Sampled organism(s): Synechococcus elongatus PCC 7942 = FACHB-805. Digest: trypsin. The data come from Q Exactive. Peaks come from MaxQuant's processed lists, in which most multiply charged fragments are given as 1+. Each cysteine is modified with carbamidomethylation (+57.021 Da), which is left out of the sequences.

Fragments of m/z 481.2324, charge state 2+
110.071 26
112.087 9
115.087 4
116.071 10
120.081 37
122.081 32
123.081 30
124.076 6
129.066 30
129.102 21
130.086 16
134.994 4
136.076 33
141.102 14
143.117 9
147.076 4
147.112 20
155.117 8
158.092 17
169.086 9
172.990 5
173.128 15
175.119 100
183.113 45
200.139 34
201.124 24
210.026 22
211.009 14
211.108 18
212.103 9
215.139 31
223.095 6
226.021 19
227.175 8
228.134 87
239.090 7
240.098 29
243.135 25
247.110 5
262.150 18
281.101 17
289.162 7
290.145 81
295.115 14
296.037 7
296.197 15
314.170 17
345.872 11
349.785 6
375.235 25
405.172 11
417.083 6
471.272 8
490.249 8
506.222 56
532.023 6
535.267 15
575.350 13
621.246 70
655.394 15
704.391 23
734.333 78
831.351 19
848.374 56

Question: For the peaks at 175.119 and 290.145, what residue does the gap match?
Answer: A difference of 115.026 is observed; it matches asparagine (N) with deamidation, residue mass 115.027.

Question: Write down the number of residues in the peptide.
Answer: Number of residues: 8.

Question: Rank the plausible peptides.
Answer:
1. INIDTDN[Deamidated]R - high, 99%

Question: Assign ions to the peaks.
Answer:
mz,ion
175.119,y1
228.134,b2
290.145,y2
734.333,y6
621.246,y5
506.222,y4
848.374,y7
200.139,a2
831.351,y7-NH3
211.108,b2-NH3
158.092,y1-NH3
405.172,y3
112.087,immonium R-NH3

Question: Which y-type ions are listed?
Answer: y1, y2, y3, y4, y5, y6 and y7.

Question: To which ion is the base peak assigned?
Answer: Peak at m/z 175.119, assigned y1: the last residue (R), charge 1+.

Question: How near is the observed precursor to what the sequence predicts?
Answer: The error is -1.0 ppm relative to the theoretical m/z of 481.2329.